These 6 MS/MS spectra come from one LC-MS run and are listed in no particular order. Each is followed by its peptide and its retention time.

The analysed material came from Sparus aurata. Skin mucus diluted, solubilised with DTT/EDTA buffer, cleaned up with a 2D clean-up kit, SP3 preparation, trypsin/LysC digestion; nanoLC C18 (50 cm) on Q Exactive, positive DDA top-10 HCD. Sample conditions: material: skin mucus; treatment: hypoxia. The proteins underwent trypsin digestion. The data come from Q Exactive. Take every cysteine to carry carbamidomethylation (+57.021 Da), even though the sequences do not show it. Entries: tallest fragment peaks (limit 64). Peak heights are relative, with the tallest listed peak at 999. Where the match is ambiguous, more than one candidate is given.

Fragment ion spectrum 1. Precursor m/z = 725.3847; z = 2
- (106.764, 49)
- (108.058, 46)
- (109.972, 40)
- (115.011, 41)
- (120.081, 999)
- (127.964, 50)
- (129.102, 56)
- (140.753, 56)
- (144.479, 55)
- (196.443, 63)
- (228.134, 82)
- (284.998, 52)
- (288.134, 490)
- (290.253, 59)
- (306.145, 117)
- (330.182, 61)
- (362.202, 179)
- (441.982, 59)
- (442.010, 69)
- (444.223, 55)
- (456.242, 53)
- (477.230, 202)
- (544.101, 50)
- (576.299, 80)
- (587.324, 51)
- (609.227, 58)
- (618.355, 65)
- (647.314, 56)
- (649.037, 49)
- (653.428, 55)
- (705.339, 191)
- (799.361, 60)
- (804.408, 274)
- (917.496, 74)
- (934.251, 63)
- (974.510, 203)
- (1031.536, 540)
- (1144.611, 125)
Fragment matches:
* 362.202 = y(4)
* 477.230 = y(5) +D
* 576.299 = y(6) +V
* 705.339 = y(7) +E
* 804.408 = y(8) +V
* 917.496 = y(9) +L
* 974.510 = y(10) +G
* 1031.536 = y(11) +G
* 1144.611 = y(12) +L
* 306.145 = b(3) +ASF
* 129.102 = y(1)-18
* 288.134 = b(3)-18
* 228.134 = int(LGG)
* 120.081 = immonium F
Best candidate: ASFLGGLVEVDGSAK (near certain, 99%)
RT: 108.5 min

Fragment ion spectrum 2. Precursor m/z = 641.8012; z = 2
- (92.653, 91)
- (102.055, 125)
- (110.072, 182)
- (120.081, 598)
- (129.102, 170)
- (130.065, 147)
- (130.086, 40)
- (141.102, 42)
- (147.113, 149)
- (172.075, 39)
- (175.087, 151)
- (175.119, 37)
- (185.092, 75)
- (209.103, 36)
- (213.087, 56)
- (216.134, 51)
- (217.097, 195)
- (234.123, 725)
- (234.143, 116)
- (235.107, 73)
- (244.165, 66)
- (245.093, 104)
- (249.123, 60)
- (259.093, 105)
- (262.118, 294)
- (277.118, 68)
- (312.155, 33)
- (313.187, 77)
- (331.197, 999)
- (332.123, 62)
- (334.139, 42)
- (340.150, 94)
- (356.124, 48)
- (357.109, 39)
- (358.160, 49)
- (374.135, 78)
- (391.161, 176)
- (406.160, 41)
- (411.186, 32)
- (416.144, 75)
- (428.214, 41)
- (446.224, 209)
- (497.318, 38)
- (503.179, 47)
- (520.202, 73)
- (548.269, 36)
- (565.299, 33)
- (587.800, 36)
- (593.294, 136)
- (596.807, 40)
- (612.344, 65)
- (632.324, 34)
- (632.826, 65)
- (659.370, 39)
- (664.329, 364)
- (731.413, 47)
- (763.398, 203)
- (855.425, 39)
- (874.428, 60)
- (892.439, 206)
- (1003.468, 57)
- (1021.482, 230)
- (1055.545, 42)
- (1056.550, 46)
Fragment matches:
* 147.113 = y(1) +K
* 234.143 = y(2) +S
* 331.197 = y(3) +P
* 446.224 = y(4) +D
* 593.294 = y(5) +F
* 664.329 = y(6) +A
* 763.398 = y(7) +V
* 892.439 = y(8) +E
* 1021.482 = y(9) +E
* 262.118 = b(2) +NF
* 391.161 = b(3) +E
* 520.202 = b(4) +E
* 129.102 = y(1)-18
* 130.086 = y(1)-17
* 216.134 = y(2)-18
* 313.187 = y(3)-18
* 428.214 = y(4)-18
* 874.428 = y(8)-18
* 1003.468 = y(9)-18
* 245.093 = b(2)-17
* 374.135 = b(3)-17
* 503.179 = b(4)-17
* 234.123 = a(2)
* 185.092 = int(PS)
* 213.087 = int(DP)
* 249.123 = int(FE-28)
* 259.093 = int(EE)
* 277.118 = int(FE)
* 334.139 = int(AFD)
* 340.150 = int(EEV-18)
* 358.160 = int(EEV)
* 406.160 = int(FEE)
* 102.055 = immonium E
* 120.081 = immonium F
Best candidate: NFEEVAFDPSK (near certain, 99%)
Likely co-fragmented peptide: RNLLDENLSHALSQSPK, 3+, precursor 641.34. Ions: y(2) 244.165, b(4) 497.318, b(5) 612.344, y(6) 659.370, b(9) 1055.545
RT: 74.3 min

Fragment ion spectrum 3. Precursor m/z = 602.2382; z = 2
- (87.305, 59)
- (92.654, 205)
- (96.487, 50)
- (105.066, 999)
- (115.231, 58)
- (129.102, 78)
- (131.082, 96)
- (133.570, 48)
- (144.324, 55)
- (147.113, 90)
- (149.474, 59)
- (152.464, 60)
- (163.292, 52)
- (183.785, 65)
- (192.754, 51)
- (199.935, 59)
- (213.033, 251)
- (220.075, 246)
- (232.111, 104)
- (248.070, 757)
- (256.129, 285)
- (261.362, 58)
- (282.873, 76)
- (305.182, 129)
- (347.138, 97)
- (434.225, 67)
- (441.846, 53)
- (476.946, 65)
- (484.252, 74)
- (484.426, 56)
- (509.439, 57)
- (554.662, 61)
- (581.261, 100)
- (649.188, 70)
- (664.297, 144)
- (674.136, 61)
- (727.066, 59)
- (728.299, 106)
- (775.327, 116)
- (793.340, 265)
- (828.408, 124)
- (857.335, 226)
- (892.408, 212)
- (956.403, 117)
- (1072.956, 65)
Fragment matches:
* 147.113 = y(1) +K
* 305.182 = y(3) +GT
* 434.225 = y(4) +E
* 581.261 = y(5) +M(ox)
* 728.299 = y(6) +M(ox)
* 857.335 = y(7) +E
* 956.403 = y(8) +V
* 248.070 = b(2) +SC
* 347.138 = b(3) +V
* 129.102 = y(1)-18
* 664.297 = y(6)-64
* 793.340 = y(7)-64
* 892.408 = y(8)-64
* 220.075 = a(2)
Best candidate: SCVEM(ox)M(ox)EGTK (near certain, 99%)
RT: 18.0 min

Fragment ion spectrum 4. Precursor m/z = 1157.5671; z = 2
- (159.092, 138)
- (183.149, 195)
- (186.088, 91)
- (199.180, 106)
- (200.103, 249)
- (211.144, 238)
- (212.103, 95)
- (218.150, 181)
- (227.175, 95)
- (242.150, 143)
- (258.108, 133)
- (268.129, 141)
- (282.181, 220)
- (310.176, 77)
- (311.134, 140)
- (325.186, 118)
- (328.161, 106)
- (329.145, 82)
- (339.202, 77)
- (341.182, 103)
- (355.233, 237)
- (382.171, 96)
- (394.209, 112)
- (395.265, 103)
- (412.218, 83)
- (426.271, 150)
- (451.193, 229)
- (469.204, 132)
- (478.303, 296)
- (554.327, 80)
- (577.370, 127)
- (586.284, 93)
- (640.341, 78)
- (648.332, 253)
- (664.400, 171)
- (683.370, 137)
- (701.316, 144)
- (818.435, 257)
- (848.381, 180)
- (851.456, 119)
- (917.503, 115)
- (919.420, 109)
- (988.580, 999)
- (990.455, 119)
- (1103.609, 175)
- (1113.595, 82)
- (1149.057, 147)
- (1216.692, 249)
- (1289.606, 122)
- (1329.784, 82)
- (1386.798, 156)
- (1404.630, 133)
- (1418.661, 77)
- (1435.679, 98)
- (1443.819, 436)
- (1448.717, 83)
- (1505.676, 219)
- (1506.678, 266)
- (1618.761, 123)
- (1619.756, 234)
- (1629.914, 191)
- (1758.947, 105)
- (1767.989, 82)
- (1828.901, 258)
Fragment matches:
* 310.176 = y(2) +YK
* 586.284 = y(4) +EF
* 701.316 = y(5) +D
* 848.381 = y(6) +F
* 919.420 = y(7) +A
* 990.455 = y(8) +A
* 1289.606 = y(11) +ADL
* 1404.630 = y(12) +D
* 1505.676 = y(13) +T
* 1618.761 = y(14) +L
* 1828.901 = y(16) +PL
* 186.088 = b(2) +QG
* 268.129 = b(3)-17
* 382.171 = b(5)-17
* 469.204 = b(6)-17
* 1149.057 = prec-17^2+
* 1506.678 = y(13) isotope
* 1619.756 = y(14) isotope
Best candidate: QGVGGSPLLTDADLAAFDEFYK (near certain, 99%)
Likely co-fragmented peptide: LLQAQESVGGILDPNLSVFLAK, 2+, precursor 1156.65. Ions: y(2) 218.150, b(2) 227.175, b(3) 355.233, b(4) 426.271, y(4) 478.303, b(5) 554.327, y(5) 577.370, y(6) 664.400, b(6) 683.370, y(9) 988.580, y(10) 1103.609, y(11) 1216.692, y(12) 1329.784, y(13) 1386.798, y(14) 1443.819, y(16) 1629.914
RT: 143.1 min

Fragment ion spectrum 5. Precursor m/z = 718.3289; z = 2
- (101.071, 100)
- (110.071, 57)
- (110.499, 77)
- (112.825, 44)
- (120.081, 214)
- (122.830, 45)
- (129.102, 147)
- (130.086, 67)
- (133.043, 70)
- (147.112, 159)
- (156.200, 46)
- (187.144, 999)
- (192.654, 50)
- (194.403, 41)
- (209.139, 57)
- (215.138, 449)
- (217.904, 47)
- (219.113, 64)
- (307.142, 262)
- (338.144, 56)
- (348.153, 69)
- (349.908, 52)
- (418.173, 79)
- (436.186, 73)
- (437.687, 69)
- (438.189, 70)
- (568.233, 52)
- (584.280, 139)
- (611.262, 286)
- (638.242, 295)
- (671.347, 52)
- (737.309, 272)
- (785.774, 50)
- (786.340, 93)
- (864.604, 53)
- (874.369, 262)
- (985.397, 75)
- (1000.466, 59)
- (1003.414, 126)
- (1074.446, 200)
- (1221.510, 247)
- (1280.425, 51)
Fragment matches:
* 147.112 = y(1) +K
* 307.142 = y(2) +C
* 436.186 = y(3) +E
* 638.242 = y(5) +SD
* 737.309 = y(6) +V
* 874.369 = y(7) +H
* 437.687 = y(7)^2+
* 1003.414 = y(8) +E
* 1074.446 = y(9) +A
* 1221.510 = y(10) +F
* 611.262 = y(10)^2+
* 215.138 = b(2) +TI
* 1000.466 = b(9)
* 129.102 = y(1)-18
* 130.086 = y(1)-17
* 418.173 = y(3)-18
* 985.397 = y(8)-18
* 187.144 = a(2)
* 219.113 = int(FA)
* 338.144 = int(AEH)
* 348.153 = int(FAE)
* 110.071 = immonium H
* 120.081 = immonium F
* 133.043 = immonium C(cam)
* 438.189 = y(7)^2+ isotope
Best candidate: TIFAEHVSDECK (near certain, 99%)
RT: 34.0 min

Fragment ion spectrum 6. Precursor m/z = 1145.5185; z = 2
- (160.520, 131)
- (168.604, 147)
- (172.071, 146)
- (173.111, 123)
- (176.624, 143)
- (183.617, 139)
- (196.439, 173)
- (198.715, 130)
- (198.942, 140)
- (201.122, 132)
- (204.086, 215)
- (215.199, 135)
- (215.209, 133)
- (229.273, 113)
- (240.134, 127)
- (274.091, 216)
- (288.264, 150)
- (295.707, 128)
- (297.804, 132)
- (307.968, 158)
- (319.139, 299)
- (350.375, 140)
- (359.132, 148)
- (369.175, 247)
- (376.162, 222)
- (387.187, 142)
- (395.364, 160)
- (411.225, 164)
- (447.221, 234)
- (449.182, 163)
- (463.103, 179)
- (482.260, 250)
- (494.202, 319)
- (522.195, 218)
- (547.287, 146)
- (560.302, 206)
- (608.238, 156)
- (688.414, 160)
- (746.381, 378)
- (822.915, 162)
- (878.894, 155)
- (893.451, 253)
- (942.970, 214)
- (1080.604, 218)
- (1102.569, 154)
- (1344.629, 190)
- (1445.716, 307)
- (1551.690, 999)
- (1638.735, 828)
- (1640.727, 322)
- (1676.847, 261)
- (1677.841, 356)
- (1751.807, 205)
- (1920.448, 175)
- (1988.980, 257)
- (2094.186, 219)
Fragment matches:
* 447.221 = y(4)
* 560.302 = y(5) +L
* 746.381 = y(6) +W
* 893.451 = y(7) +F
* 1551.690 = y(13)
* 1638.735 = y(14) +S
* 1751.807 = y(15) +L
* 172.071 = b(2) +NG
* 319.139 = b(3) +F
* 376.162 = b(4) +G
* 359.132 = b(4)-17
* 522.195 = b(5)-17
Best candidate: NGFGYLSPDDTTEFWLGNEK (near certain, 99%)
RT: 140.6 min